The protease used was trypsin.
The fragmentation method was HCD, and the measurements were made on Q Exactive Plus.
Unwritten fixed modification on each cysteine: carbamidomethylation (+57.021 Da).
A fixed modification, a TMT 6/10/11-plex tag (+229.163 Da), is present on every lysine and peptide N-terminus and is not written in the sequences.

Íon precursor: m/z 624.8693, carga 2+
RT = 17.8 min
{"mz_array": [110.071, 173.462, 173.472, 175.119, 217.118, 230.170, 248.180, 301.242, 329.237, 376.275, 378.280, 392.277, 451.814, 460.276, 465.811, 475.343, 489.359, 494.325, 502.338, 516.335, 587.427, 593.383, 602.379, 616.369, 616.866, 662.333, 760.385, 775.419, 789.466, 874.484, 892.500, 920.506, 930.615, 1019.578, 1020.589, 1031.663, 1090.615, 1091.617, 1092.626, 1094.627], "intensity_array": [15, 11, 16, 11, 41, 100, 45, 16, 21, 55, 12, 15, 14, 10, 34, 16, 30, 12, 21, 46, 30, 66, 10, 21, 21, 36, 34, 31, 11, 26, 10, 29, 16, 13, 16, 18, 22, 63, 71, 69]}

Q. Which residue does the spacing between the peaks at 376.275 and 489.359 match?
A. The spacing comes out at 113.084. That corresponds to leucine or isoleucine (L/I), residue mass 113.084.

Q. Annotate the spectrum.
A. {"y1+ +K": 376.28, "y2+ +L": 489.36, "y5+ +AND": 789.47, "y6+ +M": 920.51, "b1+ +V": 329.24, "b2+ +M": 460.28, "b5+ +AND": 760.39, "a1+": 301.24, "cleaved tag": 230.17}

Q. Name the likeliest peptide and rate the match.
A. VMANDLK
Posterior probability: 98%

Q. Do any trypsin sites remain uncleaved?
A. No.

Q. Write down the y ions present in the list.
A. y1, y2, y5 and y6.

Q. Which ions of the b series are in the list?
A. b1, b2 and b5.